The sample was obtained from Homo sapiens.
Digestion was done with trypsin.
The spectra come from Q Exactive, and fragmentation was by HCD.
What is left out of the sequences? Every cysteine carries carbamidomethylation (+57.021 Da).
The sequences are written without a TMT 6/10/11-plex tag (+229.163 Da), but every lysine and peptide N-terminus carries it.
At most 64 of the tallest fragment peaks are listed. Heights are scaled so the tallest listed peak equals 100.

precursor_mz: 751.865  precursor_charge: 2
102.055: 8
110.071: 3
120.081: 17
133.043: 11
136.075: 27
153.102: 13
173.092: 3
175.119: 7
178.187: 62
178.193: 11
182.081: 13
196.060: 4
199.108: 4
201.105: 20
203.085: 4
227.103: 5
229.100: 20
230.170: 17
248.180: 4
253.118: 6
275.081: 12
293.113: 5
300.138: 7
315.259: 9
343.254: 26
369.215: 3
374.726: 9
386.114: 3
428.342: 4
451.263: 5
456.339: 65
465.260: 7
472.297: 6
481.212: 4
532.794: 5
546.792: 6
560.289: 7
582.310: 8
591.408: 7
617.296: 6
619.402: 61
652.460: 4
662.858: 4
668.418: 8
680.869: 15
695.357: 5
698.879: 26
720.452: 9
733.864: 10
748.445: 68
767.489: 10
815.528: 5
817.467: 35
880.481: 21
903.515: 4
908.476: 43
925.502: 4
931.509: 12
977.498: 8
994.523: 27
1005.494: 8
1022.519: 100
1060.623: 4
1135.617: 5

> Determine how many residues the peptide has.
Number of residues: 10.

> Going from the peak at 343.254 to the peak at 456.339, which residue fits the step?
The observed gap, 113.085, agrees with the residue mass of leucine or isoleucine (L/I), 113.084.

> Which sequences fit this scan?
LLYECNPMAY [very high, 99%]

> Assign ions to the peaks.
182.081 → y1
253.118 → y2
481.212 → y4
343.254 → b1
456.339 → b2
619.402 → b3
748.445 → b4
908.476 → b5
1022.519 → b6
1005.494 → b6-NH3
315.259 → a1
428.342 → a2
591.408 → a3
720.452 → a4
880.481 → a5
994.523 → a6
201.105 → int PM-CO
203.085 → int MA
229.100 → int PM
275.081 → int CN
293.113 → int YE
300.138 → int PMA
102.055 → immonium E
133.043 → immonium C(cam)
136.075 → immonium Y
230.170 → whole tag

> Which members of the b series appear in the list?
b1, b2, b3, b4, b5 and b6.

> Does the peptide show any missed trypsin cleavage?
The peptide contains none.